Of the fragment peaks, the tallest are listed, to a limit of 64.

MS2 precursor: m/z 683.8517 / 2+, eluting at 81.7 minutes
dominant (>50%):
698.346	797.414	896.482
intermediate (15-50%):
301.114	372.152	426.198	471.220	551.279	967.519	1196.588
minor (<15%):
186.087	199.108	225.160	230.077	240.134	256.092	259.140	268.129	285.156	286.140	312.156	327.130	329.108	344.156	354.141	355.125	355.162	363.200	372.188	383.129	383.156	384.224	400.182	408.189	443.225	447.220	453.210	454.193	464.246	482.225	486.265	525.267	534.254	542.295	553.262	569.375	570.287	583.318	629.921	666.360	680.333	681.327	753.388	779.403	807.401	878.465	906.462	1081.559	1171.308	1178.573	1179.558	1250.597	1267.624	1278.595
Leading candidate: VADNAVVFSTSTR - firm, 99%
Mods: none; Molecular formula: C58H95N17O21; Calculated monoisotopic mass: 1365.6888 Da; Backbone bonds with an ion: 10 of 12; Protein: Aconitate hydratase B (acn, Q8KEY9); Residues: 774-786; Precursor neutral mass: 1365.689 Da; Order not fixed by the main ion series: S11-R13
Fragment ions:
363.200 y3
464.246 y4
551.279 y5
698.346 y6
797.414 y7
896.482 y8
967.519 y9
1081.559 y10
1196.588 y11
1267.624 y12
286.140 b3
400.182 b4
471.220 b5
570.287 b6
259.140 y2-NH3
447.220 y4-NH3
534.254 y5-NH3
680.333 y6-H2O
779.403 y7-H2O
878.465 y8-H2O
1178.573 y11-H2O
1179.558 y11-NH3
1250.597 y12-NH3
268.129 b3-H2O
383.156 b4-NH3
453.210 b5-H2O
454.193 b5-NH3
553.262 b6-NH3
372.188 a4
443.225 a5
542.295 a6
186.087 int(NA)
230.077 int(DN)
285.156 int(NAV)
301.114 int(ADN)
372.152 int(ADNA)
384.224 int(NAVV)

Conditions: The sample was taken from Chlorobaculum tepidum TLS. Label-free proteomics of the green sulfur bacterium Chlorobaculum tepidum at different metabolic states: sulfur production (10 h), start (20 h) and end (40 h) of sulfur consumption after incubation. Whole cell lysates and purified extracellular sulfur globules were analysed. The sample: material: whole cell lysate; time: 40 hours post incubation. Protein cleavage by trypsin. MS2 fragmentation method: HCD.